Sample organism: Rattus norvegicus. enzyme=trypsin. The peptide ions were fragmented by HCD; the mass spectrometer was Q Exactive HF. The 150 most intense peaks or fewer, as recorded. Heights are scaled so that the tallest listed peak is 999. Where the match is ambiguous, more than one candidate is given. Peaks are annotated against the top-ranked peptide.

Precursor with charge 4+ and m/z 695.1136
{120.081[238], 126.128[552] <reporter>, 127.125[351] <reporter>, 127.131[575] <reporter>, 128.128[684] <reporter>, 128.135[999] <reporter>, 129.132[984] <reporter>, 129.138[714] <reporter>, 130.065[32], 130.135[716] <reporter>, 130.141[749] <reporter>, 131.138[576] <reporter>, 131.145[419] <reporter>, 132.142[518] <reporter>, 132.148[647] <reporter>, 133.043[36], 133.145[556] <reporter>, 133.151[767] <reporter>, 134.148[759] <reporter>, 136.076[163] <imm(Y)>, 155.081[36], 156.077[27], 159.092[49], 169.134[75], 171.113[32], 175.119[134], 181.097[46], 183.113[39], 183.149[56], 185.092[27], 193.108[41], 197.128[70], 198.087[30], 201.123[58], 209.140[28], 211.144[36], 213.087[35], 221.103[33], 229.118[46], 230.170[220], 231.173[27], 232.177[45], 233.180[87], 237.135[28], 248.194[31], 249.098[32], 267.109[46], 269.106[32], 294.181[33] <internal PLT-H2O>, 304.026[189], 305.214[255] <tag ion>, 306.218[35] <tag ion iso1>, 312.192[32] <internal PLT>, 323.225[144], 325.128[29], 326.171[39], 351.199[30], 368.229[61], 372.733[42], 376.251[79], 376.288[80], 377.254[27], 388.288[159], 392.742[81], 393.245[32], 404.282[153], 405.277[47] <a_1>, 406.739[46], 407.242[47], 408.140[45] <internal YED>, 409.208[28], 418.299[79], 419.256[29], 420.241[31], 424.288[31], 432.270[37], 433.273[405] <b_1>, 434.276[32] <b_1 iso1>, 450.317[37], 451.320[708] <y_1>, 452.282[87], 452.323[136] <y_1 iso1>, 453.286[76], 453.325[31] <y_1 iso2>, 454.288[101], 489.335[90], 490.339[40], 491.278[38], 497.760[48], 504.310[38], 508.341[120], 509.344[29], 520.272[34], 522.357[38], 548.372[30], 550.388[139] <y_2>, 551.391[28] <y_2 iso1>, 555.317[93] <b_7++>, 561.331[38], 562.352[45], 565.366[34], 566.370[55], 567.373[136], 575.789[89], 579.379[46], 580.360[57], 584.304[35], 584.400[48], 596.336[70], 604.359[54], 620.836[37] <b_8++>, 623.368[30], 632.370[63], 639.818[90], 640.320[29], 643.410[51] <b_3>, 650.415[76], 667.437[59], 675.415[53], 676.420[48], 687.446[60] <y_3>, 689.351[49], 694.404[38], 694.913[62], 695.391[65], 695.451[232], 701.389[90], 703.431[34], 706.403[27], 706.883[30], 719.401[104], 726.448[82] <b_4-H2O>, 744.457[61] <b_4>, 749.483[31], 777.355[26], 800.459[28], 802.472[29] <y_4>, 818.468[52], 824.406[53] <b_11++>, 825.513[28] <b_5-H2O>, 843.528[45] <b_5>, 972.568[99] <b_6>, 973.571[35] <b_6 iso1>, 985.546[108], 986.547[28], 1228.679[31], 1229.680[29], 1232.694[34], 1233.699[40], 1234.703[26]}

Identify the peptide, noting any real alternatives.
[TMTpro]-QPLTVEHMYEDISQDHVK[TMTpro]
Probability: 99%